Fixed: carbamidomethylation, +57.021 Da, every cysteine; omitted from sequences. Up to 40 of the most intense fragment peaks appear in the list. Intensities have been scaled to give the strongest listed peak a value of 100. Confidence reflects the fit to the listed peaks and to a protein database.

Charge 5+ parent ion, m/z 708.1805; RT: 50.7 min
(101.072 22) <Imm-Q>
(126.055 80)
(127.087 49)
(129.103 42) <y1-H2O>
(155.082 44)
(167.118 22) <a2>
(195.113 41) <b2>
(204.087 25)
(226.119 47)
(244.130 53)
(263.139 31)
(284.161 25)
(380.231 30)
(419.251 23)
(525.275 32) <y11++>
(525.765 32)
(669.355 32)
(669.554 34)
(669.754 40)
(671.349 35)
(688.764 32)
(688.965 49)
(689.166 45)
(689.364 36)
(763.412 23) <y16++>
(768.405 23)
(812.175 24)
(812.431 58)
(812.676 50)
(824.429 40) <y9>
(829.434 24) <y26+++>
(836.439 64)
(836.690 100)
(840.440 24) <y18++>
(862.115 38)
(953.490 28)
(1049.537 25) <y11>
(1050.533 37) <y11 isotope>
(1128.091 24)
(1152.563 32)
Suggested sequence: PPPPGKPQGPPPQGGNKPQGPPPPGKPQGPPPQGGSK isolated at M+1 [0.55] / something unlisted [0.45]
Neutral mass: 3535.866 Da (M+1 peak)

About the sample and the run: This sample is of Homo sapiens origin. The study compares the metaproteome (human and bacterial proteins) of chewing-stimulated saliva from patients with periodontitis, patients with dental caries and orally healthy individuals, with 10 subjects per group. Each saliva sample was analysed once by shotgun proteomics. Conditions of this sample: material: stimulated saliva; extract: LysC and trypsin digest; method: nano-LC C18 reversed phase, Q Exactive HF, top12 DDA HCD. Peptides were fragmented with HCD.